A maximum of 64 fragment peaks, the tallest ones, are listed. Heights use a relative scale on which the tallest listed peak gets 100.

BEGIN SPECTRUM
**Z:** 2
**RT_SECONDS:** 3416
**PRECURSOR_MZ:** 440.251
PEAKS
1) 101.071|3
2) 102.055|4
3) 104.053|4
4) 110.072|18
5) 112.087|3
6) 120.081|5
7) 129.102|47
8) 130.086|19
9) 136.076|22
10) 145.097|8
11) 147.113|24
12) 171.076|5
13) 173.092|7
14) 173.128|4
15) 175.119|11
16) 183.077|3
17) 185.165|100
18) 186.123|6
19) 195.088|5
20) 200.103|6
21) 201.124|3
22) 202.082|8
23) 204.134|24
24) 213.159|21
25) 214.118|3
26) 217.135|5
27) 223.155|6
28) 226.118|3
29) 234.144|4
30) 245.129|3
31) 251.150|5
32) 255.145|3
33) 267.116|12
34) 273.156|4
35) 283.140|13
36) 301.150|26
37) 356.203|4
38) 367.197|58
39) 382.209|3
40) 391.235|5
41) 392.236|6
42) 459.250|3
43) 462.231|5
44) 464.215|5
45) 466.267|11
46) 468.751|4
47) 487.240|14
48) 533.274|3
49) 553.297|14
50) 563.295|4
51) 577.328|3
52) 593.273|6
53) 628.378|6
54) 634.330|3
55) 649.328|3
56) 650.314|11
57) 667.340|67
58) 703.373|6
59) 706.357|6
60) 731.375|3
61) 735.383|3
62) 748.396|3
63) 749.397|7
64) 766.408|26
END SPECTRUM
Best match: IVNSVYGK (confidence 0.99)
PTMs: none
Formula: C40H66N10O12
Theoretical neutral mass: 878.4862 Da
Intensity explained: 69%
Neutral mass: 878.487 Da
Residues the ladder does not order: none
Peak identities: a(2) 185.165 | y(6) 667.340 | y(3) 367.197 | y(1)-18 129.102 | y(7) 766.408 | internal VNS 301.150 | y(2) 204.134 | y(1) 147.113 | imm. Y 136.076 | b(2) 213.159 | y(1)-17 130.086 | y(5) 553.297 | internal VNS-18 283.140 | y(6)-17 650.314 | y(4) 466.267 | internal NS 202.082 | y(2)-18 186.123 | internal NSVY 464.215 | internal VN 214.118 | y(6)-18 649.328 | y(7)-18 748.396

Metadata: The sample was obtained from Homo sapiens. Sample details: material: ejaculated spermatozoa. Enzymatic digestion was performed using trypsin. The spectra were recorded with HCD fragmentation.